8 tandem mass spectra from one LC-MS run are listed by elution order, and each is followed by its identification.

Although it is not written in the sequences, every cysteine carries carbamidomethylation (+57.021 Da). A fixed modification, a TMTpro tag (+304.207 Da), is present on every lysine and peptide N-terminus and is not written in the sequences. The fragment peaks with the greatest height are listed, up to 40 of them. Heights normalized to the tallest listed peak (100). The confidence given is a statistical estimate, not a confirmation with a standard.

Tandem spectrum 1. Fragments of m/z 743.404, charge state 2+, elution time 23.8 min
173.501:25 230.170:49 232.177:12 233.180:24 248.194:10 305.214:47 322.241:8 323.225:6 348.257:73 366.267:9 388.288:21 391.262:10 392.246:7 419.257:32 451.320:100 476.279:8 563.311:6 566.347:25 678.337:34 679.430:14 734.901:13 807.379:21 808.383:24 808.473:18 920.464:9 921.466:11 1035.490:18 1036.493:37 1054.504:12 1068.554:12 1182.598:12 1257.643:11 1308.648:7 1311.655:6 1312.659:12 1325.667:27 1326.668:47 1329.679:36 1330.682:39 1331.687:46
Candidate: NGSDELDK (99%)
Calculated monoisotopic mass: 1484.7968 Da
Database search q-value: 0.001
Fragment ions: 451.320 is y1, 566.347 is y2, 679.430 is y3, 808.473 is y4, 419.257 is b1, 476.279 is b2, 563.311 is b3, 678.337 is b4, 807.379 is b5, 920.464 is b6, 1035.490 is b7, 391.262 is a1, 305.214 is tag ion

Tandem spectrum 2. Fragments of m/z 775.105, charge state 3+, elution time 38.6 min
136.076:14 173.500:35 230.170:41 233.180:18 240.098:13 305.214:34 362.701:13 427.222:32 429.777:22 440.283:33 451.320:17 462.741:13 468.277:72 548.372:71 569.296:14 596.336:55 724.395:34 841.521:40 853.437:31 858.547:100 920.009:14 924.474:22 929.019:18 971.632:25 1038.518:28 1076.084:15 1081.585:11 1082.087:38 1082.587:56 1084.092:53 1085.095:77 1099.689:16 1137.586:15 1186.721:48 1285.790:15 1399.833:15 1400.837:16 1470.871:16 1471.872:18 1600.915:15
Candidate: YQQEANVSQLPGRPK (99%)
Calculated monoisotopic mass: 2322.2941 Da
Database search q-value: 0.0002
Fragment ions: 451.320 is y1, 548.372 is y2, 858.547 is y5, 429.777 is y5++, 971.632 is y6, 1099.689 is y7, 1186.721 is y8, 1285.790 is y9, 1399.833 is y10, 1470.871 is y11, 468.277 is b1, 596.336 is b2, 724.395 is b3, 853.437 is b4, 924.474 is b5, 1038.518 is b6, 1137.586 is b7, 841.521 is y5-NH3, 920.009 is y14-NH3++, 440.283 is a1, 136.076 is Imm-Y, 305.214 is tag ion, 1400.837 is y10 isotope, 1471.872 is y11 isotope

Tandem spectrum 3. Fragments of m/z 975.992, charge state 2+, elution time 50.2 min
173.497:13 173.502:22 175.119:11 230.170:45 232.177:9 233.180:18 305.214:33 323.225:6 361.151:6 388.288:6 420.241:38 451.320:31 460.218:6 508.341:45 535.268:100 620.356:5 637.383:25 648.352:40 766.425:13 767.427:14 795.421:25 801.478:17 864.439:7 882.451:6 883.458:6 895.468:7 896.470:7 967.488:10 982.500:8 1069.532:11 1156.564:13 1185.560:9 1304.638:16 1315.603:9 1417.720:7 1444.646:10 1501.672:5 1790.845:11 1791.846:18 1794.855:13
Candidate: DDIFSSSEEEGK (99%)
Calculated monoisotopic mass: 1949.9715 Da
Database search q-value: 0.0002
Fragment ions: 451.320 is y1, 508.341 is y2, 637.383 is y3, 766.425 is y4, 895.468 is y5, 982.500 is y6, 1069.532 is y7, 1156.564 is y8, 420.241 is b1, 535.268 is b2, 648.352 is b3, 795.421 is b4, 882.451 is b5, 1185.560 is b8, 864.439 is b5-H2O, 620.356 is a3, 767.427 is a4, 967.488 is p-NH3++, 305.214 is tag ion, 883.458 is b5 isotope, 896.470 is y5 isotope

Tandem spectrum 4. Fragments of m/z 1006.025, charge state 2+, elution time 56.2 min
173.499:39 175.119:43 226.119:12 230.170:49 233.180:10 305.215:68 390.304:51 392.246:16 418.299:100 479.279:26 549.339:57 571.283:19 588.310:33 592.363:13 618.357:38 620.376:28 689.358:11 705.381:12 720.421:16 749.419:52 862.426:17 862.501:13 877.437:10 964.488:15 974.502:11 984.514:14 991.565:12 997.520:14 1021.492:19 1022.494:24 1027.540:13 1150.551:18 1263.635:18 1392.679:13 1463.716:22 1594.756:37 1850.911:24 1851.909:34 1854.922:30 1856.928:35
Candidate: IMAELQGSSTTPQTSR (99%)
Calculated monoisotopic mass: 2010.0376 Da
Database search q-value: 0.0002
Fragment ions: 175.119 is y1, 588.310 is y5, 689.358 is y6, 877.437 is y8, 1021.492 is y10, 418.299 is b1, 549.339 is b2, 620.376 is b3, 749.419 is b4, 862.501 is b5, 571.283 is y5-NH3, 390.304 is a1, 997.520 is p-NH3++, 226.119 is int PQ, 305.215 is tag ion, 1022.494 is y10 isotope

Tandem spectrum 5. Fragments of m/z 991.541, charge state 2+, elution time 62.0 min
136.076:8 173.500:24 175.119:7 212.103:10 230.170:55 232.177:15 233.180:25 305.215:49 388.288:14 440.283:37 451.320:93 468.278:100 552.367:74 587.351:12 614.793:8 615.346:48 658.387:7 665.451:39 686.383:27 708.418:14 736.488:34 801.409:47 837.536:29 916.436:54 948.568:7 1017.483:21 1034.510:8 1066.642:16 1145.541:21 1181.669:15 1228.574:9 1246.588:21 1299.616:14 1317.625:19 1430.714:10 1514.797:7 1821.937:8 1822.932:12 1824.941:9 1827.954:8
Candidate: YFADDTQTALTK (99%)
Calculated monoisotopic mass: 1981.0654 Da
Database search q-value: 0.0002
Fragment ions: 451.320 is y1, 552.367 is y2, 665.451 is y3, 736.488 is y4, 837.536 is y5, 1066.642 is y7, 1181.669 is y8, 1514.797 is y11, 468.278 is b1, 615.346 is b2, 686.383 is b3, 801.409 is b4, 916.436 is b5, 1017.483 is b6, 1145.541 is b7, 1246.588 is b8, 1317.625 is b9, 1430.714 is b10, 948.568 is y6-NH3, 1228.574 is b8-H2O, 1299.616 is b9-H2O, 440.283 is a1, 587.351 is a2, 658.387 is a3, 136.076 is Imm-Y, 305.215 is tag ion

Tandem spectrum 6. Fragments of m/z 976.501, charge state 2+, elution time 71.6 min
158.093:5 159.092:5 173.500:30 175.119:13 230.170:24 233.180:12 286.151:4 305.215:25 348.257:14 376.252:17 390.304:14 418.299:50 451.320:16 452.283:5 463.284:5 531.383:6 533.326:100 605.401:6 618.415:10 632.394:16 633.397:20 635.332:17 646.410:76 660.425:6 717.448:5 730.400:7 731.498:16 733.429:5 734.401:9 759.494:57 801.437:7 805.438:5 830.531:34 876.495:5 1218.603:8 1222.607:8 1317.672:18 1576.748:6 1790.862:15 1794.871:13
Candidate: ASGDVASCVAWLQQR (99%)
Calculated monoisotopic mass: 1950.9906 Da
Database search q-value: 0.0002
Fragment ions: 175.119 is y1, 730.400 is y5, 801.437 is y6, 1218.603 is y10, 1317.672 is y11, 1576.748 is y14, 376.252 is b1, 463.284 is b2, 635.332 is b4, 734.401 is b5, 805.438 is b6, 1222.607 is b10, 158.093 is y1-NH3, 286.151 is y2-NH3, 348.257 is a1, 159.092 is Imm-W, 305.215 is tag ion

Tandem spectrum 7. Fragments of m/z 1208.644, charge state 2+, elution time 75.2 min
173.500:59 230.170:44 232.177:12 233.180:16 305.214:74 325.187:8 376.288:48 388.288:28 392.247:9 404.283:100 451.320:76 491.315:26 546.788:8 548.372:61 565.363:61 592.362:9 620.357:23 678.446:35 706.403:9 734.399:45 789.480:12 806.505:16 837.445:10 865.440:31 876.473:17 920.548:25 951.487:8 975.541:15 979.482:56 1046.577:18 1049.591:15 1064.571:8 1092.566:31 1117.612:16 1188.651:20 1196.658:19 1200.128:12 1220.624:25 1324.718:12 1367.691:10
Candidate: VSENMNLQFENQLNK (99%)
Calculated monoisotopic mass: 2415.2713 Da
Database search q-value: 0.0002
Fragment ions: 451.320 is y1, 565.363 is y2, 678.446 is y3, 806.505 is y4, 920.548 is y5, 1049.591 is y6, 1196.658 is y7, 1324.718 is y8, 404.283 is b1, 491.315 is b2, 620.357 is b3, 734.399 is b4, 865.440 is b5, 979.482 is b6, 1092.566 is b7, 1220.624 is b8, 1367.691 is b9, 789.480 is y4-NH3, 376.288 is a1, 592.362 is a3, 706.403 is a4, 837.445 is a5, 951.487 is a6, 1064.571 is a7, 1200.128 is p-NH3++, 305.214 is tag ion

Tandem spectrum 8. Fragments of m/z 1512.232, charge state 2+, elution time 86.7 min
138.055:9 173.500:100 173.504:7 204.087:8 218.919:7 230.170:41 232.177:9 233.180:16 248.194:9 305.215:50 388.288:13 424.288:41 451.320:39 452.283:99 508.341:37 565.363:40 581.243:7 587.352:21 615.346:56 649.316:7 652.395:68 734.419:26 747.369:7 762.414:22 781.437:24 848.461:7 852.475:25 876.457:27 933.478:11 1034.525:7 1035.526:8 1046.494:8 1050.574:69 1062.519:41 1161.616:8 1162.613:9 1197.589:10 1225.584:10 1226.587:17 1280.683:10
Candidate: FYFNGEYAGFDETQPTAESGGK (99%)
Calculated monoisotopic mass: 3022.4482 Da
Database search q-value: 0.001
Fragment ions: 451.320 is y1, 508.341 is y2, 565.363 is y3, 652.395 is y4, 781.437 is y5, 852.475 is y6, 1050.574 is y8, 452.283 is b1, 615.346 is b2, 762.414 is b3, 876.457 is b4, 933.478 is b5, 1062.519 is b6, 1225.584 is b7, 1161.616 is y9-NH3, 424.288 is a1, 587.352 is a2, 734.419 is a3, 848.461 is a4, 1034.525 is a6, 1197.589 is a7, 305.215 is tag ion, 1035.526 is a6 isotope, 1162.613 is y9-NH3 isotope

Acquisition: The biological material was derived from Rattus norvegicus. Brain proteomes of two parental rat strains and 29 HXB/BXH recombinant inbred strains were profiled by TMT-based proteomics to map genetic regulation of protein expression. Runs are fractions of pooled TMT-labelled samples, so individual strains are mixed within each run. Experimental condition: material: whole brain. Proteins were proteolysed with trypsin. Acquired on Orbitrap Fusion with HCD.